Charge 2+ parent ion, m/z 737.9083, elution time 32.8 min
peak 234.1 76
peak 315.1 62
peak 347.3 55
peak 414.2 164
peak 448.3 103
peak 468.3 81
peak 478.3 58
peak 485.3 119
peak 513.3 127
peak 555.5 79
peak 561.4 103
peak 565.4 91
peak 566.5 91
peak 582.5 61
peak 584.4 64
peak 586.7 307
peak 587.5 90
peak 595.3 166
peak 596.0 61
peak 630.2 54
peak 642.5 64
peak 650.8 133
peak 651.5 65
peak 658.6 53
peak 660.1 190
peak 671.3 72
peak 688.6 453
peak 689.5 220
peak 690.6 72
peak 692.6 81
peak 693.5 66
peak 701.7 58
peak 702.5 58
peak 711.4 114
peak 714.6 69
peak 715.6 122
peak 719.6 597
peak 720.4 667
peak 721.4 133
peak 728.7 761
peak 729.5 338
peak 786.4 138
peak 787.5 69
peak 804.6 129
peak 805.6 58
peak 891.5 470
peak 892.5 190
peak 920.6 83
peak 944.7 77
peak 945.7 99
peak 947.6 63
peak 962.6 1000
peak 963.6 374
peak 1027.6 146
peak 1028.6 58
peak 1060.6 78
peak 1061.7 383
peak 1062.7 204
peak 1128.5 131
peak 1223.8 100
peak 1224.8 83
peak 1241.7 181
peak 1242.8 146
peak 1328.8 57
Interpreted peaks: 234.1: y2, 347.3: y3, 414.2: b4, 448.3: y4, 485.3: a5, 513.3: b5, 561.4: y5, 584.4: b6, 595.3: y11²⁺, 660.1: y12²⁺, 671.3: b7, 688.6: y13²⁺, 689.5: y6, 690.6: y6 iso1, 728.7: precursor-H2O²⁺, 786.4: b8, 804.6: y7, 805.6: y7 iso1, 891.5: y8, 892.5: y8 iso1, 944.7: y9-H2O, 962.6: y9, 963.6: y9 iso1, 1027.6: b10, 1028.6: b10 iso1, 1061.7: y10, 1062.7: y10 iso1, 1128.5: b11, 1241.7: b12, 1242.8: b12 iso1, 1328.8: b13
Match: VGEQVASDKLTISK (confidence 99%)
Formula: C63H111N17O23
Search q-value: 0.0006
From protein: PmbA protein (SAMN02745229_01035, A0A1M5WJE8)
Protein positions: 264-277
Taxon: Butyrivibrio fibrisolvens
Neutral mass: 1473.802 Da
Residues the ladder does not order: none

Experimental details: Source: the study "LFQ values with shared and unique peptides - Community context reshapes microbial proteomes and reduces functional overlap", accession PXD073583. Synthetic consortia of gut-derived bacteria were grown as single cultures, pairwise cultures and four-member communities in YCFA medium with wheat straw fiber or fructose as the carbon source. Proteomes of cell pellets and supernatants were profiled to test how community partners, versus carbon source, shape each species' protein abundance and functional overlap. Sample details: medium: YCFA medium. Protease for the digest: trypsin. Peptides were fragmented with CID. The fragment scans are low resolution (about ±0.5 m/z).